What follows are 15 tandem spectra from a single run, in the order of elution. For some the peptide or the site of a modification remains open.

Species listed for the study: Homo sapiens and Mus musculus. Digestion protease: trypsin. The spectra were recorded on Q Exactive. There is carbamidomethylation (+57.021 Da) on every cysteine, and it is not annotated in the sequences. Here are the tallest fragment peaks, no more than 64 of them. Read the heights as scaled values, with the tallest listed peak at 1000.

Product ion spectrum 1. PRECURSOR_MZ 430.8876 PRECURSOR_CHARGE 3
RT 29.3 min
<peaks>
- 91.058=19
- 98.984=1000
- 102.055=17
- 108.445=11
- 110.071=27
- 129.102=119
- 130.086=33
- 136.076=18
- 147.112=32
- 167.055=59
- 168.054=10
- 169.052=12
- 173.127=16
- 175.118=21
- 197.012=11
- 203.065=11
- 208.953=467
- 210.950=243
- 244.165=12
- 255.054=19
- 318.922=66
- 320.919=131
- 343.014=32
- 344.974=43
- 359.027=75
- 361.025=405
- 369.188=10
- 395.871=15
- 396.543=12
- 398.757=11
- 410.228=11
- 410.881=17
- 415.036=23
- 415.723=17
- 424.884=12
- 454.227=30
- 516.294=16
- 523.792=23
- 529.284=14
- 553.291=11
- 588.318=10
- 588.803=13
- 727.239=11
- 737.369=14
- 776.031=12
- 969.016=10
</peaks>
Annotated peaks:
102.055 → imm(E)
110.071 → imm(H)
129.102 → y1-H2O
130.086 → y1-NH3
136.076 → imm(Y)
147.112 → y1
369.188 → b6++
424.884 → precursor-NH3+++
454.227 → y4
523.792 → y9++
553.291 → y5
588.318 → y10++
737.369 → b6
Ranked matches:
1) NEVRTHVGSYK as its M+1 isotope	tentative
2) N[+0.9840]EVRTHVGSYK	speculative
The 1 Da shift has two readings: isotope or deamidation.

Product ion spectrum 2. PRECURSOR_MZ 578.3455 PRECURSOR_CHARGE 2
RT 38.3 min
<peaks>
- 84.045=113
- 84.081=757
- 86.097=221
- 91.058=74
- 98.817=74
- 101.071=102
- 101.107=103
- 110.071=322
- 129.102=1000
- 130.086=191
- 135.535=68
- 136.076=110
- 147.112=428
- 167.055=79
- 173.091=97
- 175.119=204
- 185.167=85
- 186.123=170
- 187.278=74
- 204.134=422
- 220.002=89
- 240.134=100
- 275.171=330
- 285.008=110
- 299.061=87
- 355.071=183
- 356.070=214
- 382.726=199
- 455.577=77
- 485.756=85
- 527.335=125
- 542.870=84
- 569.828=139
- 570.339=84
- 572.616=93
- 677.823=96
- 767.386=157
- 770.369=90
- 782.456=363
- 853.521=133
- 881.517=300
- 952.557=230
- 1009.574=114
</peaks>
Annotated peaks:
84.081 → imm(K-NH3)
101.107 → imm(K)
129.102 → y1-H2O
130.086 → y1-NH3
147.112 → y1
186.123 → y2-H2O
204.134 → y2
275.171 → y3
382.726 → b8-H2O++
527.335 → b5
569.828 → precursor-NH3++
782.456 → b8
853.521 → a9
881.517 → b9
952.557 → b10
1009.574 → b11
Ranked matches:
1) RTVVAPSAVAGK	good
Chemical formula: C50H90N16O15; Matched intensity: 61%; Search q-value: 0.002

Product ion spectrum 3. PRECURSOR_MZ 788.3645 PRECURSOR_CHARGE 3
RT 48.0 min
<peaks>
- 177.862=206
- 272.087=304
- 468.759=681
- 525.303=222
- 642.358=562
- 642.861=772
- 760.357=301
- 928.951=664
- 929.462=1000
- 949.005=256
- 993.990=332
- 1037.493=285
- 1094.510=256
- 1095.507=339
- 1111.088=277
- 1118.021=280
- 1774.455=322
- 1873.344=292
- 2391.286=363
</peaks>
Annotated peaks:
272.087 → b3-H2O
468.759 → y8++
525.303 → y9++
642.358 → y11++
642.861 → y11++ M+1
928.951 → y16++
1094.510 → y19++
Ranked matches:
1) SSDSESNENEPHLPHGVSQRR as its M+1 isotope	good
Chemical formula: C94H148N34O38; Matched intensity: 45%; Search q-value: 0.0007

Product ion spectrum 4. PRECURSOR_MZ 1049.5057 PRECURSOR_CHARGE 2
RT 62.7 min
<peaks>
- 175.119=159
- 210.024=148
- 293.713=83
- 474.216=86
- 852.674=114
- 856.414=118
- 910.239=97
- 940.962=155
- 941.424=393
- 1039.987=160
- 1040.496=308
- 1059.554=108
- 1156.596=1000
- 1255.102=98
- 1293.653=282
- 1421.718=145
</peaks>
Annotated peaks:
175.119 → y1
474.216 → b5
940.962 → y18++
941.424 → b9
1039.987 → precursor-H2O++
1040.496 → precursor-NH3++
1059.554 → y10
1156.596 → y11
1293.653 → y12
1421.718 → y13
Ranked matches:
1) SEGLSMAQHPGLSSGPEKER as its M+1 isotope	good
Chemical formula: C86H141N27O32S; Matched intensity: 81%; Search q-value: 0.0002

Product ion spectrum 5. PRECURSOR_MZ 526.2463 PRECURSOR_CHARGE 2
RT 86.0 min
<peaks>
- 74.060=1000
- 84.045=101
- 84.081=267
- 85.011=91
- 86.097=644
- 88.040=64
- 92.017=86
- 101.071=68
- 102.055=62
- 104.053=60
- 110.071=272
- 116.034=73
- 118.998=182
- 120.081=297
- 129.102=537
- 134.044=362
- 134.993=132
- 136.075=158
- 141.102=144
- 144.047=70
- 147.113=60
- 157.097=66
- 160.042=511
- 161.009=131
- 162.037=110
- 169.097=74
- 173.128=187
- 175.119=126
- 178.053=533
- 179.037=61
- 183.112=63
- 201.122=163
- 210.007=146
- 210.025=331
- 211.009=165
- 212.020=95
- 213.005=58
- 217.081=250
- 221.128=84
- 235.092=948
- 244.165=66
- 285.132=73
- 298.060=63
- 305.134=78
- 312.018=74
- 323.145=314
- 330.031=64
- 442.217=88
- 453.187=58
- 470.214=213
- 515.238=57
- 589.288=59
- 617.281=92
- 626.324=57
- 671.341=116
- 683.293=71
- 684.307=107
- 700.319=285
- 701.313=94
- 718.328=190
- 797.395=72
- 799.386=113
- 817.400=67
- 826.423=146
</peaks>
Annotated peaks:
74.060 → imm(T)
88.040 → imm(D)
110.071 → imm(H)
116.034 → y1-H2O
120.081 → imm(F)
134.044 → y1
217.081 → y2-H2O
235.092 → y2
305.134 → b3-H2O
323.145 → b3
442.217 → a4
453.187 → b4-NH3
470.214 → b4
589.288 → a5
617.281 → b5
700.319 → b6-H2O
718.328 → b6
799.386 → b7-H2O
817.400 → b7
Ranked matches:
1) ANHFFTVTD	firm
Chemical formula: C48H66N12O15; Matched intensity: 42%; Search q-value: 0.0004

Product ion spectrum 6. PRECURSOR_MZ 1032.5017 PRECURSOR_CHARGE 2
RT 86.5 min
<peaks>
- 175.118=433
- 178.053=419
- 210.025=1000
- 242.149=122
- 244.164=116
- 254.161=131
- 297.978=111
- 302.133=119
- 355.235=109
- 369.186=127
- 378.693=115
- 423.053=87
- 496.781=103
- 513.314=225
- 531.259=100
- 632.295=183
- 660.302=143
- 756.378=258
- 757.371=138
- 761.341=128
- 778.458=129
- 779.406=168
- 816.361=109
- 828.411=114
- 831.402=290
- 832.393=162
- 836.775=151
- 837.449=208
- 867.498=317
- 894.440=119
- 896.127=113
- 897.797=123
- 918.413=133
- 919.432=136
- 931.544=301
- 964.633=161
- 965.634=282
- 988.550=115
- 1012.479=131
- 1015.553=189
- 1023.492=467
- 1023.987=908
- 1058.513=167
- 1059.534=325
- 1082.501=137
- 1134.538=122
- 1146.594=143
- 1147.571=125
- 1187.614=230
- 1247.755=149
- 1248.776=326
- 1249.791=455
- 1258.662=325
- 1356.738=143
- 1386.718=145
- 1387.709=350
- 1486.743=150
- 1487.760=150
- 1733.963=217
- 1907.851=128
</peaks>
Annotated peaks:
175.118 → y1
632.295 → y5
779.406 → y14++
831.402 → y7
894.440 → y16++
1023.492 → precursor-H2O++
1023.987 → precursor-NH3++
1059.534 → y9
1134.538 → b10
1187.614 → y10
1258.662 → y11
1387.709 → y12
1486.743 → y13
Ranked matches:
1) EFTEAVEAKQ[+0.9840]VAQQEAER	fair
2) EFTEAVEAKQVAQ[+0.9840]QEAER	speculative
Positional isomers that this scan does not fully resolve.

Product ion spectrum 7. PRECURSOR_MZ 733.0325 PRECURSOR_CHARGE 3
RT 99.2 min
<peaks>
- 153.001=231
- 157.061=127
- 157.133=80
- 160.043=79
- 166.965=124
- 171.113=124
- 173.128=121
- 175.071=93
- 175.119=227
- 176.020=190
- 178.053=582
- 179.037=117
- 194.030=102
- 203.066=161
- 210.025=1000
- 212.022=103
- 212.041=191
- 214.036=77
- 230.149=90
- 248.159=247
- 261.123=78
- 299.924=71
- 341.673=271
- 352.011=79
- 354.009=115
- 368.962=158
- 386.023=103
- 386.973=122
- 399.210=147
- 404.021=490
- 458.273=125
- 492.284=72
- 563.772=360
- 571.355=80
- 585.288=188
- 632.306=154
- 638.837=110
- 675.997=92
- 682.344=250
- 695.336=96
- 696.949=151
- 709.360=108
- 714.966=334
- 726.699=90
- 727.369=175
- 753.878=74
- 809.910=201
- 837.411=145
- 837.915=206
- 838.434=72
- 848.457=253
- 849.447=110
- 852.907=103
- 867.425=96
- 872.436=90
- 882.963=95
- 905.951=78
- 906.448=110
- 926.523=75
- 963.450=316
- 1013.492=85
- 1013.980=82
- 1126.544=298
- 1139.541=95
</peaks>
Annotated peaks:
171.113 → b2
230.149 → y2-H2O
248.159 → y2
492.284 → y4
675.997 → y18+++
709.360 → b7
726.699 → precursor-H2O+++
837.411 → y15++
837.915 → y15++ M+1
848.457 → y8
852.907 → b16++
872.436 → b8
905.951 → y16++
906.448 → y16++ M+1
1013.492 → y18++
Ranked matches:
1) AVTNHSVYCSTKGALDMLTK as its M+1 isotope	good
Chemical formula: C93H154N26O31S2; Matched intensity: 18%; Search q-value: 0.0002

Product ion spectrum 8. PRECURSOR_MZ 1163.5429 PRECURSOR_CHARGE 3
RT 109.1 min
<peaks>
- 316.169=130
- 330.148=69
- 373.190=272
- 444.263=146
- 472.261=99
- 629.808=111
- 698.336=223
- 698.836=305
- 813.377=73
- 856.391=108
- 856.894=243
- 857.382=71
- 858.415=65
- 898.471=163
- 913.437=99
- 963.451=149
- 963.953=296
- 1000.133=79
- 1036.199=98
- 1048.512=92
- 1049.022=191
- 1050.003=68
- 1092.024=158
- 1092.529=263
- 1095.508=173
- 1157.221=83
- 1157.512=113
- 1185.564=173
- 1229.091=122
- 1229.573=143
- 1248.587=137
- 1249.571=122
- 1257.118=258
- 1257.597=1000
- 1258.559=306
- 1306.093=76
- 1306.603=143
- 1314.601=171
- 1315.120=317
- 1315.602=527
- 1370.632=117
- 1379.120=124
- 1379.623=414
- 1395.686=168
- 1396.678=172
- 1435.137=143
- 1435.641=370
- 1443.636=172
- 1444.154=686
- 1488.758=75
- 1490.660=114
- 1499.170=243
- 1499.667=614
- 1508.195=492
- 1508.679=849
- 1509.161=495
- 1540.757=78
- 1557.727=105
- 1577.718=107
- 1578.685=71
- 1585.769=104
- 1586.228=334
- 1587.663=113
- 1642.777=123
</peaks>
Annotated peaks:
316.169 → b3
373.190 → b4
472.261 → b5
698.836 → y11++
813.377 → y13++
856.894 → y14++
858.415 → b8
913.437 → y15++
963.953 → y16++
1049.022 → y18++
1092.529 → y19++
1157.221 → precursor-NH3+++
1185.564 → y20++
1229.091 → y21++
1248.587 → y22-H2O++
1257.597 → y22++
1306.093 → y23-H2O++
1306.603 → y23-NH3++
1315.120 → y23++
1370.632 → y24-H2O++
1379.623 → y24++
1396.678 → y11
1435.137 → y25-H2O++
1435.641 → y25-NH3++
1443.636 → b14-H2O
1444.154 → y25++
1499.170 → y26-H2O++
1499.667 → y26-NH3++
1508.195 → y26++
1557.727 → y27++
1577.718 → y28-NH3++
1586.228 → y28++
1642.777 → y29++
Ranked matches:
1) AMLGVQEEDGSWSAVTLSNDHNAQDERELER as its M+2 isotope	good
Chemical formula: C143H224N44O56S; Matched intensity: 60%; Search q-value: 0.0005

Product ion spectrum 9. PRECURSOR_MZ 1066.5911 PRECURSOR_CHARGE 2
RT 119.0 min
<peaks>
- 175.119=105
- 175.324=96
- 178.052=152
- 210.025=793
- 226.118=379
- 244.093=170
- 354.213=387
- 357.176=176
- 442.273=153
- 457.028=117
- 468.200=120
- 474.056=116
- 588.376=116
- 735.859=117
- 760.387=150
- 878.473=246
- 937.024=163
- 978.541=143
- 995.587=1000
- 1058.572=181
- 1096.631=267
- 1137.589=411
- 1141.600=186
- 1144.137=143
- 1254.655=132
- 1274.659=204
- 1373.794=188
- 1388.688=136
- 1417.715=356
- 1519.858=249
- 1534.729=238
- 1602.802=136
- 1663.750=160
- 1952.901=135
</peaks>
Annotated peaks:
354.213 → PQK internal
357.176 → b4
468.200 → b5-NH3
760.387 → b7
937.024 → y16++
978.541 → y17-H2O++
995.587 → y9
1096.631 → y10
1137.589 → b10
1519.858 → y13
Ranked matches:
1) ASTPQKFYLTPPQVNSILK	good
Chemical formula: C99H158N24O28; Matched intensity: 39%; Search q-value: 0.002

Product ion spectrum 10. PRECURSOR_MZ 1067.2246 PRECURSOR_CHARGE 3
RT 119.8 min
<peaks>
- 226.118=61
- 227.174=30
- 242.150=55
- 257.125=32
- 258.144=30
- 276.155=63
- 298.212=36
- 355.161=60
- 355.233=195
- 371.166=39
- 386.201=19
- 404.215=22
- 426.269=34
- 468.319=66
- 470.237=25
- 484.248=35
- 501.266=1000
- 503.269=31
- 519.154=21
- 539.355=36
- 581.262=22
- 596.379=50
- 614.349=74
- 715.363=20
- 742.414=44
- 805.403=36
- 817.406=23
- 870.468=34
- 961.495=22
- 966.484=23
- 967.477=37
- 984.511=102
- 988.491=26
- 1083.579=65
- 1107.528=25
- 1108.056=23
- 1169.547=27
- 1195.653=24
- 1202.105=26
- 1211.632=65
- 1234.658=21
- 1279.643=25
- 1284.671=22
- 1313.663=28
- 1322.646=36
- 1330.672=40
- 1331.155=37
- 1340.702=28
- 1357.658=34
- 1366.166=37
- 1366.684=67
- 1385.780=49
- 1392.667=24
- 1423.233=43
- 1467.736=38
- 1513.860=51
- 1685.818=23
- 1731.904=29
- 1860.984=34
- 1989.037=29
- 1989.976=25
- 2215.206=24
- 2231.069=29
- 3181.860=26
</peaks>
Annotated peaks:
226.118 → PQ internal
227.174 → b2
242.150 → LQ internal
257.125 → QQ internal
258.144 → y2-H2O
276.155 → y2
355.161 → PQE internal
355.233 → b3
371.166 → NQQ internal
386.201 → y3-H2O
404.215 → y3
426.269 → LQIA internal
468.319 → b4
470.237 → QQVN internal
484.248 → y4-NH3
501.266 → y4
539.355 → b5
596.379 → b6
614.349 → y5
742.414 → y6
870.468 → y7
966.484 → y8-H2O
967.477 → y8-NH3
984.511 → y8
1083.579 → y9
1202.105 → y22++
1211.632 → y10
1284.671 → b25-NH3++
1322.646 → y11-NH3
1330.672 → y25++
1340.702 → b26-H2O++
1357.658 → y26-NH3++
1366.166 → y26++
1385.780 → b14
1467.736 → y12
1513.860 → b16
1685.818 → y14
1731.904 → b18
2215.206 → b22
Ranked matches:
1) LLQIAGISPHGNALGASMQQQVNQQIPQEK as its M+1 isotope	speculative
2) LLQIAGISPHGNALGASMQQ[+0.9840]QVNQQIPQEK	speculative
3) LLQIAGISPHGNALGASMQ[+0.9840]QQVNQQIPQEK	speculative
4) LLQIAGISPHGN[+0.9840]ALGASMQQQVNQQIPQEK	speculative

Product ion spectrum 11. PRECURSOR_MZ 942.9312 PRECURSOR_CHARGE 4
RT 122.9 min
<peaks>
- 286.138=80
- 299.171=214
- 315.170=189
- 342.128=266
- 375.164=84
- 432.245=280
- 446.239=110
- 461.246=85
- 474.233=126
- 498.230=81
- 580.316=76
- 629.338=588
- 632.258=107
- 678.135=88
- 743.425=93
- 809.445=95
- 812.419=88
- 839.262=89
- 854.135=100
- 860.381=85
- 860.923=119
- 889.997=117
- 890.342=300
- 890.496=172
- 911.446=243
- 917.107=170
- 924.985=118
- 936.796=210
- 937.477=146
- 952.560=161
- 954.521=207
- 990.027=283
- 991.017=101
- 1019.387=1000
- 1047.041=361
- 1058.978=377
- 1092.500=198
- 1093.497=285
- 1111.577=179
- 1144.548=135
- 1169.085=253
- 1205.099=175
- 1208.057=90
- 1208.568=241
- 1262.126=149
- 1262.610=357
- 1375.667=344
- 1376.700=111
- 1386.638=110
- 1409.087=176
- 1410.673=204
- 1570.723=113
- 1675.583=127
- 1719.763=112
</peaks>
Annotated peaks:
315.170 → y6++
342.128 → PED internal
432.245 → y12+++
461.246 → y4
629.338 → y6
632.258 → b6
889.997 → y16++
890.342 → b8
890.496 → y16++ M+1
917.107 → y25+++
952.560 → y9
954.521 → y17++
990.027 → y18++
1019.387 → b9
1047.041 → y19++
1111.577 → y20++
1169.085 → y21++
1262.126 → y23++
Ranked matches:
1) SRTGDDEEEPEDADENAEEELLRGEPLLPAGTQR as its M+1 isotope	speculative
2) SRTGDDEEEPEDADEN[+0.9840]AEEELLRGEPLLPAGTQR	speculative
The 1 Da shift has two readings: isotope or deamidation.

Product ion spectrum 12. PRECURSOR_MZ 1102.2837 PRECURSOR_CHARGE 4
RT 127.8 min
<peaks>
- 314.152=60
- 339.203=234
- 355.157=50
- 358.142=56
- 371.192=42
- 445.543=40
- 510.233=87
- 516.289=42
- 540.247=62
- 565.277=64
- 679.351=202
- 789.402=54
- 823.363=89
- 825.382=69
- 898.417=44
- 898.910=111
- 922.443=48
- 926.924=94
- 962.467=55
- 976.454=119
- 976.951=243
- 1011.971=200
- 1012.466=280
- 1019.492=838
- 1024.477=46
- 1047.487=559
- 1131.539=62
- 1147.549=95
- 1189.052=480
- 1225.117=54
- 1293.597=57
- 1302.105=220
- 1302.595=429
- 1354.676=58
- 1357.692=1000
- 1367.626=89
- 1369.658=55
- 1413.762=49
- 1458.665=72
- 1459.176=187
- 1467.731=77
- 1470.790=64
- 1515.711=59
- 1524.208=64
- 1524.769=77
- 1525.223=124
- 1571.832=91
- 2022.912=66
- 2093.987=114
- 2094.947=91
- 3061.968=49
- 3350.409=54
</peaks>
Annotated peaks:
339.203 → PLQ internal
358.142 → PEM internal
516.289 → y5
565.277 → y11-H2O++
679.351 → y13++
825.382 → b22+++
898.417 → b14++
898.910 → b14++ M+1
922.443 → y9
926.924 → b15++
976.454 → b16++
976.951 → b16++ M+1
1011.971 → b17++
1012.466 → b17++ M+1
1019.492 → y10
1047.487 → b18++
1131.539 → b20++
1147.549 → y11
1189.052 → b21++
1293.597 → b23-NH3++
1302.105 → b23++
1357.692 → y13
1367.626 → b24++
1369.658 → y27++
1458.665 → b26-H2O++
1459.176 → b26-NH3++
1470.790 → y14
1515.711 → b27-NH3++
1524.208 → b27++
1524.769 → y30-H2O++
1525.223 → y30-NH3++
1571.832 → y15
2022.912 → b17
2093.987 → b18
Ranked matches:
1) SYVFYRHQQEQEAEGVAAPADPEMVTLPLQPSSTMGQVGR as its M+2 isotope	good
Chemical formula: C191H295N53O63S2; Matched intensity: 81%; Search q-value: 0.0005

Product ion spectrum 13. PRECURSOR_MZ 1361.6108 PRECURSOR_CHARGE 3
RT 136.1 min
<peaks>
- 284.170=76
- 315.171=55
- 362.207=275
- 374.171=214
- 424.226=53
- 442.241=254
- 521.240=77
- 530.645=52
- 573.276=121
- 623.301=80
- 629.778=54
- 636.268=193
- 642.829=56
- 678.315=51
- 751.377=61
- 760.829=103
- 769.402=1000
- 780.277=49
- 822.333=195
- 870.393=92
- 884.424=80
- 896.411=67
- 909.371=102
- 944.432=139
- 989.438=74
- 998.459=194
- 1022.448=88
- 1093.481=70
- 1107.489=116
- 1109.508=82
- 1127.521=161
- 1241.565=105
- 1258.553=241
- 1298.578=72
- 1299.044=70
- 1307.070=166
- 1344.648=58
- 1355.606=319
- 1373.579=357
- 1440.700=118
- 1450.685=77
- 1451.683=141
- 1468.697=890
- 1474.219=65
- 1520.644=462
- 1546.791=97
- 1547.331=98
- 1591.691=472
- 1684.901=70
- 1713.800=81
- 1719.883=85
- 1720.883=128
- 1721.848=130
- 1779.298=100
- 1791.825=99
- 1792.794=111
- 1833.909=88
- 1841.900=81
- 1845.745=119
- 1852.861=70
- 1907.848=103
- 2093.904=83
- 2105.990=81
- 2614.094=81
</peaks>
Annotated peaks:
284.170 → y2
362.207 → b3
374.171 → PFE internal
424.226 → y4-H2O
442.241 → y4
521.240 → PFEF internal
573.276 → y5
623.301 → PVMGTH internal
629.778 → y11++
636.268 → PFEFD internal
678.315 → b11++
760.829 → y13++
769.402 → y7
870.393 → b7
884.424 → y8
896.411 → y16++
989.438 → y18++
998.459 → b8
1109.508 → b9-NH3
1127.521 → y10
1241.565 → b10
1258.553 → y11
1298.578 → y23-NH3++
1307.070 → y23++
1355.606 → b11
1373.579 → y12
1440.700 → a12
1450.685 → b12-H2O
1451.683 → b12-NH3
1468.697 → b12
1520.644 → y13
1591.691 → y14
1791.825 → y16
1907.848 → y33-H2O++
Ranked matches:
1) TFLYSEEQKDNIPFEFDADSLAFDMENDPVMGTHK as its M+2 isotope	firm
Chemical formula: C181H262N42O62S2; Matched intensity: 72%; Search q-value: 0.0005

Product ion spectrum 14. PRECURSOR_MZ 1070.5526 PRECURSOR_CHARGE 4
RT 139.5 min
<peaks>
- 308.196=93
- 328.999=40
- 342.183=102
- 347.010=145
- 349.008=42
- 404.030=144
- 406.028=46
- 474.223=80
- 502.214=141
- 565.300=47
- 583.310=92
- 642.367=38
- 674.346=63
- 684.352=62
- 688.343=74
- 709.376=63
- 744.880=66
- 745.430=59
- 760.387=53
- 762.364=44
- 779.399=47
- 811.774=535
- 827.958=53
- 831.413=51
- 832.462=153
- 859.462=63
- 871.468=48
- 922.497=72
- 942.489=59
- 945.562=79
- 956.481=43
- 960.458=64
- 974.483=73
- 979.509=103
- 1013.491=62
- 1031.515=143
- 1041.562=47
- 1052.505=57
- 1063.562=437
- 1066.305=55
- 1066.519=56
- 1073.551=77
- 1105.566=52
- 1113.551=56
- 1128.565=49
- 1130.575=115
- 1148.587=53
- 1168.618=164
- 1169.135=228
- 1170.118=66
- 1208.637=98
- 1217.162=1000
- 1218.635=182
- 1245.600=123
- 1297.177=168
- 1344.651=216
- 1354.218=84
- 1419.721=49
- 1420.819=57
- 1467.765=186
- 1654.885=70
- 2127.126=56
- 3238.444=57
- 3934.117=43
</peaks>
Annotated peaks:
308.196 → PPL internal
342.183 → PML internal
502.214 → PMLC internal
565.300 → b6-H2O
583.310 → b6
684.352 → b7
709.376 → y19+++
745.430 → y6
811.774 → y22+++
827.958 → y15++
831.413 → b8
832.462 → y7
871.468 → y16++
945.562 → y8
960.458 → b9
1013.491 → b10-H2O
1031.515 → b10
1063.562 → y19++
1130.575 → b11
1168.618 → y21++
1208.637 → y22-NH3++
1217.162 → y22++
1245.600 → b12
1297.177 → y23++
1344.651 → b13
1420.819 → y13
1467.765 → y26++
1654.885 → y15
Ranked matches:
1) AAEPTLTFEAVDVPMLCPPLPWTSPHSGAFLLSPTKLMR as its M+1 isotope	good
Chemical formula: C196H305N47O54S3; Matched intensity: 64%; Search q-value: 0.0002

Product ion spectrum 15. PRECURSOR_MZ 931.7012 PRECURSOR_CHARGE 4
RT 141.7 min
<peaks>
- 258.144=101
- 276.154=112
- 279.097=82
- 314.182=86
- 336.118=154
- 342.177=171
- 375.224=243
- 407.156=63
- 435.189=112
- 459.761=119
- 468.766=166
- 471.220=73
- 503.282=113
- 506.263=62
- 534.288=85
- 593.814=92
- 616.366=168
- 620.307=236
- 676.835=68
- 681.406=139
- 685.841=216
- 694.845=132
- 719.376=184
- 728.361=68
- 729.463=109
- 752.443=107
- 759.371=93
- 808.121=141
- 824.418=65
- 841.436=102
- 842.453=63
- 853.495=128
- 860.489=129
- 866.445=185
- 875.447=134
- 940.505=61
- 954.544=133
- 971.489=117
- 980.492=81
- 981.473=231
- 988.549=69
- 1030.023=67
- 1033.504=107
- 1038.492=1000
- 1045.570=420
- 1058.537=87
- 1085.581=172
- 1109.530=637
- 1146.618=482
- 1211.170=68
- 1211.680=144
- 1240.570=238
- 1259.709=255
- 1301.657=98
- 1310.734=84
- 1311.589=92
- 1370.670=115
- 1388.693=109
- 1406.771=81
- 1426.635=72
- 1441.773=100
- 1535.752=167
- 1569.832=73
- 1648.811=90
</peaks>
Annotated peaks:
258.144 → y2-H2O
276.154 → y2
279.097 → YD internal
314.182 → a4
336.118 → GYD internal
342.177 → b4
375.224 → y3
407.156 → GYDA internal
435.189 → VGYD internal
471.220 → b5
506.263 → y4
620.307 → y5
719.376 → y6
728.361 → b8
824.418 → b9-NH3
841.436 → b9
866.445 → y7
940.505 → b10
971.489 → b19-H2O++
980.492 → b19++
981.473 → y8
1030.023 → b20++
1038.492 → y9
1058.537 → b21++
1109.530 → y10
1310.734 → b13
1441.773 → b14
1569.832 → b15
Ranked matches:
1) NAGVEGSLIVEKIMQSSSEVGYDAM[+15.9949]AGDFVNMVEK as its M+3 isotope	fair
2) NAGVEGSLIVEKIM[+15.9949]QSSSEVGYDAMAGDFVNMVEK as its M+3 isotope	speculative
Positional isomers that this scan does not fully resolve.